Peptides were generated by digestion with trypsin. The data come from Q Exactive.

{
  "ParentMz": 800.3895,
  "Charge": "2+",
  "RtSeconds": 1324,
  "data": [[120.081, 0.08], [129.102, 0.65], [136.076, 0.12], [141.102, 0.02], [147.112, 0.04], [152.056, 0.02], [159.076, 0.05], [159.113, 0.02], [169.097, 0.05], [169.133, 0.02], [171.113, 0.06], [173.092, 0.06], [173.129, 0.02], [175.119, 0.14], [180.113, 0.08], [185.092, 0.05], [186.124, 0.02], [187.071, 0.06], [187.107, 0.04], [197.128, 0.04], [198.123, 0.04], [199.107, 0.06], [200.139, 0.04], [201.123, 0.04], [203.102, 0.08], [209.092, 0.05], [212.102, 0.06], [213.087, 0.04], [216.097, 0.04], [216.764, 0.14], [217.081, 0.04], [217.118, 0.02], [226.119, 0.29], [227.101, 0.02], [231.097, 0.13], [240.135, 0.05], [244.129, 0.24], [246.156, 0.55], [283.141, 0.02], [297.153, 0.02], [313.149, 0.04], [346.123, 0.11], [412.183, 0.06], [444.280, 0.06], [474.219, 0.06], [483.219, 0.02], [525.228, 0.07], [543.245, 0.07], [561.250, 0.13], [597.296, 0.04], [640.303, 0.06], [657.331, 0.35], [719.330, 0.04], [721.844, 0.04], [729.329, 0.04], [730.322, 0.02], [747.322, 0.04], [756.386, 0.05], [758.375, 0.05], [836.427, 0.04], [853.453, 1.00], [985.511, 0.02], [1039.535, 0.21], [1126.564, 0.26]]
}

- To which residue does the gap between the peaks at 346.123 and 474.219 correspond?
  Gap of 128.096 observed, consistent with residue mass 128.095 for lysine (K).

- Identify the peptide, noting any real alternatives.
  TEDKSWPVPQADAR (very high, 99%)

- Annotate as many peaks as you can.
  int(AD-CO) at 159.076, int(PV-CO) at 169.133, y1 at 175.119, int(AD) at 187.071, int(PV) at 197.128, int(PQ-CO) at 198.123, a2 at 203.102, b2-H2O at 213.087, int(PQ) at 226.119, b2 at 231.097, int(DK) at 244.129, y2 at 246.156, b3 at 346.123, int(PQAD) at 412.183, b4 at 474.219, int(PQADA) at 483.219, b5-H2O at 543.245, b5 at 561.250, y6-NH3 at 640.303, y6 at 657.331, y8-NH3 at 836.427, y8 at 853.453, y9 at 1039.535, y10 at 1126.564

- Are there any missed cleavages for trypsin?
  1 missed: after K4.

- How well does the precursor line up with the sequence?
  Since the calculated m/z is 800.3917, the error works out to -2.8 ppm.

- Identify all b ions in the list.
  b2, b3, b4 and b5.

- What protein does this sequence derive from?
  Xylulose kinase (AA0117_g1844, A0A4Q4NS64, Alternaria alternata), residues 435 to 448; the same sequence is also encoded elsewhere (other genes: 1).